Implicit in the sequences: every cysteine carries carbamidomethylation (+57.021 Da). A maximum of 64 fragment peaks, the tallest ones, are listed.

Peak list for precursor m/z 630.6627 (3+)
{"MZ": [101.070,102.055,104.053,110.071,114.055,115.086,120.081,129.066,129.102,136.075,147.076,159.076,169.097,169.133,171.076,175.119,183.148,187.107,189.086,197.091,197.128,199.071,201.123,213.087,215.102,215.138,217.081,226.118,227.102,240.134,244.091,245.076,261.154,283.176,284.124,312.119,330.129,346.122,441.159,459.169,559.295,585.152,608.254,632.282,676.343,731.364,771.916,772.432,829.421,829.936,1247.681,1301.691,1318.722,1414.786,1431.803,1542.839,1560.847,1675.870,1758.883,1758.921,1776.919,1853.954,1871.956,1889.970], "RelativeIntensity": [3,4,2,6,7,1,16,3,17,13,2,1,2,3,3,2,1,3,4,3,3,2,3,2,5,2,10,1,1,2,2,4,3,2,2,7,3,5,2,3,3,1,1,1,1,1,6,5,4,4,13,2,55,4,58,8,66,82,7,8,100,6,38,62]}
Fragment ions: 676.343 y5, 1247.681 y10, 1318.722 y11, 1431.803 y12, 1560.847 y13, 1675.870 y14, 559.295 y14^3, 1776.919 y15, 114.055 b1, 215.102 b2, 330.129 b3, 459.169 b4, 1301.691 y11-17, 1414.786 y12-17, 1542.839 y13-18, 771.916 y13-18^2, 829.936 y14-17^2, 1758.921 y15-18, 197.091 b2-18, 312.119 b3-18, 441.159 b4-18, 187.107 a2, 1889.970 p, 159.076 int AS, 189.086 int TD-28, 199.071 int TD-18, 201.123 int LS, 217.081 int TD, 245.076 int DE, 346.122 int TDE, 101.070 Imm-Q, 102.055 Imm-E, 104.053 Imm-M
Leading candidate: [+42.0106]-ATDELASKLSRRLQME, 90%
PTMs: acetylation on the N-terminus
Elemental formula: C78H136N24O28S
Theoretical neutral mass: 1888.9677 Da
Error: -0.7 ppm
Explained intensity: 78%
Cleavages seen: 7 of 15
Observed mass: 1888.966 Da

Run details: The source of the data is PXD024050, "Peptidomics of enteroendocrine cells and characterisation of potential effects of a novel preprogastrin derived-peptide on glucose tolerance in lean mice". The sample is from Mus musculus. The workflow contained no protease digestion step. The mass spectrometer used for acquisition was Q Exactive.